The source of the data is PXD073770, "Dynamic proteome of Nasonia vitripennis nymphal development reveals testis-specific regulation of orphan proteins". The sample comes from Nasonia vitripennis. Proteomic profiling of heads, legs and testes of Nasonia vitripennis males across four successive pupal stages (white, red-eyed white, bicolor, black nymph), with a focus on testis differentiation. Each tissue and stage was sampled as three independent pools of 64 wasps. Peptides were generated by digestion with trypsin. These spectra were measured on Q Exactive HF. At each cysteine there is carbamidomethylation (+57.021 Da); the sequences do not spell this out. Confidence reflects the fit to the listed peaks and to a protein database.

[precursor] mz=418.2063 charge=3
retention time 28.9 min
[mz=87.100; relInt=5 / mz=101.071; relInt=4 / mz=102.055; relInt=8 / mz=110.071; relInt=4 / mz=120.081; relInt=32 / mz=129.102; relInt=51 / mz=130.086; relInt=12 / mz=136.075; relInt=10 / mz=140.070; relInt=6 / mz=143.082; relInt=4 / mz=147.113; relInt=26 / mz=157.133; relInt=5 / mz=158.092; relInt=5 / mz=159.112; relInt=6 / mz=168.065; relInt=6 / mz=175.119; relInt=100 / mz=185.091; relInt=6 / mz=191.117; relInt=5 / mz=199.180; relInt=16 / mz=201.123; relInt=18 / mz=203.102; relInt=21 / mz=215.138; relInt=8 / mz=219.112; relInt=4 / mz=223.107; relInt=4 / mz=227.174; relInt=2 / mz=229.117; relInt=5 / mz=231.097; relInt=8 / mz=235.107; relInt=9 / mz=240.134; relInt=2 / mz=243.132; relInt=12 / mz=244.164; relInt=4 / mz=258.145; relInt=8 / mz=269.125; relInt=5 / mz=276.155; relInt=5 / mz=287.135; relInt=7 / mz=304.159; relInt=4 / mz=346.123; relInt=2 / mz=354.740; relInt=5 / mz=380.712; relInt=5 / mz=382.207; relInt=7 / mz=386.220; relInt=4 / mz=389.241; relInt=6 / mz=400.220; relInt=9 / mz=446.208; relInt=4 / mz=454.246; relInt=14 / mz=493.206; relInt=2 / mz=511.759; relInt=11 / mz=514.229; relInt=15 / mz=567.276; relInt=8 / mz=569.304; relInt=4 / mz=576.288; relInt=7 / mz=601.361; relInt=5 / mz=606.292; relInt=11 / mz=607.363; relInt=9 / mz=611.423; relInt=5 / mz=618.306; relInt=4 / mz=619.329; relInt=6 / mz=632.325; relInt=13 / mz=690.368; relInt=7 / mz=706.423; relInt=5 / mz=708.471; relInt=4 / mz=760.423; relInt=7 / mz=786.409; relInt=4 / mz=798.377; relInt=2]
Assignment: TEDFKNELEK
Estimated confidence: confident, 99%
Other contenders: n/a
Molecular formula: C54H85N13O21
Calculated mass: 1251.5983 Da
Explained intensity: 38%
Backbone bonds with an ion: 7 of 9
Protein match: Ubiquitin carboxyl-terminal hydrolase (100118820, A0A7M7TE66)
Measured neutral mass: 1251.597 Da
Peaks accounted for: 102.06 is E immonium; 120.08 is F immonium; 129.10 is y(1)-H2O; 130.09 is y(1)-NH3; 147.11 is y(1); 203.10 is a(2); 231.10 is b(2); 258.15 is y(2)-H2O; 276.16 is y(2); 346.12 is b(3); 380.71 is y(6)²⁺; 389.24 is y(3); 454.25 is y(7)²⁺; 511.76 is y(8)²⁺; 567.28 is y(9)-H2O²⁺; 632.33 is y(5); 760.42 is y(6)